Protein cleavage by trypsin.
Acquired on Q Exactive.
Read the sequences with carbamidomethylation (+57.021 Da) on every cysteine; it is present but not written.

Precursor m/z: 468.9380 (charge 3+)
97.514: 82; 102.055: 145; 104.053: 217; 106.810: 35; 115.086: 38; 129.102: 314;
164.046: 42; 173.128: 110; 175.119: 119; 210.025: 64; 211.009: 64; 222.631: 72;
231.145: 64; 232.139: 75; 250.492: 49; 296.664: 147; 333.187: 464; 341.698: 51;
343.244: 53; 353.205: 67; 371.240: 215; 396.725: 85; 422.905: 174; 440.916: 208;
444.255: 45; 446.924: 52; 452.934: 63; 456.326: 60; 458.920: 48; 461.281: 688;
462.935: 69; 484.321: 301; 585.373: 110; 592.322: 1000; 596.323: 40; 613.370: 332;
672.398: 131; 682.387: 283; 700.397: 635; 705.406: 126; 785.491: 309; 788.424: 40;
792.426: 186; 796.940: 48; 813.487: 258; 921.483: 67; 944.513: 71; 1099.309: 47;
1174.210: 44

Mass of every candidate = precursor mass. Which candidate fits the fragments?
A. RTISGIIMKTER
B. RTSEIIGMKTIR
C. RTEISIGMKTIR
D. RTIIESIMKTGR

D - RTIIESIMKTGR. b and y ions matched in the spectrum: 2 for A, 4 for B, 4 for C and 18 for D.

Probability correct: 99%
Peak labels: 592.322: y5, 461.281: y4, 700.397: b6, 333.187: y3, 613.370: b5, 785.491: a7, 484.321: b4, 682.387: b6-18, 813.487: b7, 104.053: immonium M, 371.240: b3, 792.426: y7, 296.664: y5^2, 102.055: immonium E, 672.398: a6, 705.406: y6, 175.119: y1, 585.373: a5, 396.725: y7^2, 232.139: y2, 222.631: y4-17^2, 944.513: b8, 462.935: prec-18^3, 353.205: y6^2, 921.483: y8, 231.145: y4^2, 456.326: a4, 343.244: a3, 341.698: b6-18^2, 444.255: y4-17